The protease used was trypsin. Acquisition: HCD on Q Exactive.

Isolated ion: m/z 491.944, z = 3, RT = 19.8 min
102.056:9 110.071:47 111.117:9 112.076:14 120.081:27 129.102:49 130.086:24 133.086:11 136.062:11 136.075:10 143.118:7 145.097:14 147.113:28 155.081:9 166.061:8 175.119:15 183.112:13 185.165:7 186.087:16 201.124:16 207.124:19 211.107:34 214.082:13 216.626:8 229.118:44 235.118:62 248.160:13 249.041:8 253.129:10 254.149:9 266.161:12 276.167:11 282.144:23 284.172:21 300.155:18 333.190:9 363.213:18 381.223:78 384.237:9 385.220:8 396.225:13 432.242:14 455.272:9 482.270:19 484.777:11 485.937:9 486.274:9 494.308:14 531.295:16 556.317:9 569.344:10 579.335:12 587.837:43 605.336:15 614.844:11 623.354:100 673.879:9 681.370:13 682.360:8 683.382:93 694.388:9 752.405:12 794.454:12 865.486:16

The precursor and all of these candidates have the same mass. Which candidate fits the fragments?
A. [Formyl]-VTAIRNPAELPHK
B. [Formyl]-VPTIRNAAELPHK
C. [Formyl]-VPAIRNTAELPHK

A
Matches (b and y ions) = 14 for A, 7 for B and 7 for C.

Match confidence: high
Assignments:
y5 623.354
b6 683.382
y3 381.223
internal PH 235.118
y1-H2O 129.102
H immonium 110.071
b2 229.118
y10^2+ 587.837
b2-H2O 211.107
y1 147.113
y1-NH3 130.086
b3-H2O 282.144
y2 284.172
internal PH-CO 207.124
y3-H2O 363.213
b3 300.155
y9^2+ 531.295
a2 201.124
y5-H2O 605.336
y4 494.308
y7^2+ 396.225
y2-H2O 266.161
y11-NH3^2+ 614.844
b5-H2O^2+ 276.167
b5 569.344
internal IRN 384.237
internal AIRN 455.272
precursor-H2O^3+ 13C 486.274
precursor-H2O^3+ 485.937
b6-H2O^2+ 333.190
y6 694.388
y12^2+ 673.879
E immonium 102.056